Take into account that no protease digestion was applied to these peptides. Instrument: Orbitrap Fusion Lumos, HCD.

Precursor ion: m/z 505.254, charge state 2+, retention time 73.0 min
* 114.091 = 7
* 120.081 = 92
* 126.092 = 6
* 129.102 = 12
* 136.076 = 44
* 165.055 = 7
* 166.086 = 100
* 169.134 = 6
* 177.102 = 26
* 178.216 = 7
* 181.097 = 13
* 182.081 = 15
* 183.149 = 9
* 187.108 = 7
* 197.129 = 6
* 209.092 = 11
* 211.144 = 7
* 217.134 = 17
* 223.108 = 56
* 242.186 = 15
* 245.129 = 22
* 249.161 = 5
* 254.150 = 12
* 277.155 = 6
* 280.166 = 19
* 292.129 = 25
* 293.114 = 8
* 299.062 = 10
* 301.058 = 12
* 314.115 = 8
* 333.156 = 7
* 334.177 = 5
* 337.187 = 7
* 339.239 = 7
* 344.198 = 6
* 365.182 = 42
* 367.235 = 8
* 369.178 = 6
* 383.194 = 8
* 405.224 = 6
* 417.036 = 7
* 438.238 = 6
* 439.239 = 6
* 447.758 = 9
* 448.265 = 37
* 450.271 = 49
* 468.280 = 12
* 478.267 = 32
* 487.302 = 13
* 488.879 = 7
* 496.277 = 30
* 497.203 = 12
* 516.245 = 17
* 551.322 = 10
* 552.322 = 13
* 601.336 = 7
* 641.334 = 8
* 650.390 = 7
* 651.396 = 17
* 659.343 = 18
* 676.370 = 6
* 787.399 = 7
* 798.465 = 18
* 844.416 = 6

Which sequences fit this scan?
1) EPVGIYQGF [99%]

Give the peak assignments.
166.086	y1
223.108	y2
383.194	b4
496.277	b5
659.343	b6
787.399	b7
844.416	b8
333.156	y3-H2O
497.203	y4-NH3
209.092	b2-H2O
365.182	b4-H2O
478.267	b5-H2O
641.334	b6-H2O
468.280	a5
169.134	internal PV-CO
197.129	internal PV
249.161	internal IY-CO
254.150	internal PVG
277.155	internal IY
292.129	internal YQ
334.177	internal GIY
367.235	internal PVGI
120.081	imm(F)
136.076	imm(Y)

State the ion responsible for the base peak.
Assignment for m/z 166.086: y1, i.e. the last residue (F), charge 1+.

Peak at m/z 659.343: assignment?
What appears at m/z 659.343 is b6, namely the first 6 residues (EPVGIY), charge 1+.

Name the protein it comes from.
Protein kinase C delta type (PRKCD, Q05655), residues 308 to 316.

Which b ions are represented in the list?
b4, b5, b6, b7 and b8.